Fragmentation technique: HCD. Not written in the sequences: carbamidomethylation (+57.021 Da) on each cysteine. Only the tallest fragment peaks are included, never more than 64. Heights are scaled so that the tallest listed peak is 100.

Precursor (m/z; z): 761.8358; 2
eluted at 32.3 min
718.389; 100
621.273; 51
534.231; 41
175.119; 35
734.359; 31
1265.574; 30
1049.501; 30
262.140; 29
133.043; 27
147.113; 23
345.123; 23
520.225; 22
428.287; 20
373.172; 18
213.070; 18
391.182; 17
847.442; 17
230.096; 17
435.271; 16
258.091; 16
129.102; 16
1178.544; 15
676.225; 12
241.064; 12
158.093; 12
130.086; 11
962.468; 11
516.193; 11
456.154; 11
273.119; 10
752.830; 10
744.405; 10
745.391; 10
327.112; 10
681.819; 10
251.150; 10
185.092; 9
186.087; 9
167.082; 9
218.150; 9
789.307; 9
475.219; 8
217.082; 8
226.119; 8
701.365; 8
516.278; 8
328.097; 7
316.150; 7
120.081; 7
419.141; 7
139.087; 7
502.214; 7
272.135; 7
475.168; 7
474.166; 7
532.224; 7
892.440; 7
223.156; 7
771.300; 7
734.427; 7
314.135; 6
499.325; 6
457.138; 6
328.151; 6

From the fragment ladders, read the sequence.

The precursor, m/z 761.8358 with charge state 2+, has neutral mass 1521.657 Da.

y ladder from the C-terminus, baseline water + proton = 19.018:
y1 147.113: +128.095 = K
y2 262.140: +115.027 = D
y3 391.182: +129.042 = E
y4 520.225: +129.043 = E
y5 621.273: +101.048 = T
y6 734.359: +113.086 = L/I
y7 847.442: +113.083 = L/I
y8 962.468: +115.026 = D
y9 1049.501: +87.033 = S
y10 1178.544: +129.043 = E
y11 1265.574: +87.030 = S
Delta (MH+ - last y): 257.09 = a gap, perhaps C(+57.02) + P, or E + Q

Start at 1.007 (a proton) and follow the b series from the N-terminus:
b2 258.091: +257.084 = a gap, perhaps C(+57.02) + P, or E + Q
b3 345.123: +87.032 = S
b4 474.166: +129.043 = E
b6 676.225: +202.059 = a gap, perhaps A + M, or D + S
b7 789.307: +113.082 = L/I

Sequence with mass gaps: {257.084}SESDLLTEEDK. L = Leu or Ile.

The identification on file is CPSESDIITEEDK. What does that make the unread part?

Gap 257.084 -> C[+57.0215]P (257.083)
Its calculated mass is 1521.650 Da, and the precursor gives 1521.657.

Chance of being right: 99%
Peak assignments: 621.273 (y5); 734.359 (y6); 1265.574 (y11); 1049.501 (y9); 262.140 (y2); 133.043 (a1); 147.113 (y1); 345.123 (b3); 520.225 (y4); 373.172 (y3-H2O); 391.182 (y3); 847.442 (y7); 230.096 (a2); 258.091 (b2); 129.102 (y1-H2O); 1178.544 (y10); 676.225 (b6); 130.086 (y1-NH3); 962.468 (y8); 516.193 (int. PSESD); 456.154 (b4-H2O); 752.830 (precursor-H2O++); 327.112 (b3-H2O); 681.819 (y12++); 185.092 (int. PS); 167.082 (int. PS-H2O); 789.307 (b7); 217.082 (int. SE); 316.150 (int. SDI); 419.141 (int. SESD); 502.214 (y4-H2O); 475.168 (int. TEED); 474.166 (b4); 771.300 (b7-H2O); 314.135 (int. PSE)